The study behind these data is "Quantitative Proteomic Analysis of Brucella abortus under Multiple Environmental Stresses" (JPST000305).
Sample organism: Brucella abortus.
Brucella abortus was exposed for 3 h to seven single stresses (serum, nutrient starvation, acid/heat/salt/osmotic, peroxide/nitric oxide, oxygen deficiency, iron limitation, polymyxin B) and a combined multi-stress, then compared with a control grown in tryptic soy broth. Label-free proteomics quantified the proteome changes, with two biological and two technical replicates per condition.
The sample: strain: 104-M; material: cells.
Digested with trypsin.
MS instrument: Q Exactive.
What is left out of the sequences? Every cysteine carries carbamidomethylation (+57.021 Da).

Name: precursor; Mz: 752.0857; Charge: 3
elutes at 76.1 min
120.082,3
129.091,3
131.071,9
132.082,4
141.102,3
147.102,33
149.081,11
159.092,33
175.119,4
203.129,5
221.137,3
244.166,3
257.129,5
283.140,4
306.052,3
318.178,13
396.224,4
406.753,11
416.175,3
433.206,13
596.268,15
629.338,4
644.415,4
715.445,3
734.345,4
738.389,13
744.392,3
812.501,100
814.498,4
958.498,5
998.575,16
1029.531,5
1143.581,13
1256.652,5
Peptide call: LPGGAIYSAAGANLWPAATAILR 90%
Modifications: none; Chemical formula: C104H164N28O28; Error: +3.7 ppm; Intensity explained: 57%; Backbone bonds with an ion: 9 of 22; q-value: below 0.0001; Protein: enoyl-CoA hydratase (fadB, Q578S1); Residues: 230-252; Organism: Brucella abortus; Observed mass: 2253.235 Da
Interpreted peaks:
175.119,y1
644.415,y6
715.445,y7
812.501,y8
406.753,y8^2+
998.575,y9
396.224,b5
958.498,b11
1029.531,b12
1143.581,b13
1256.652,b14
283.140,int PGGA
159.092,Imm-W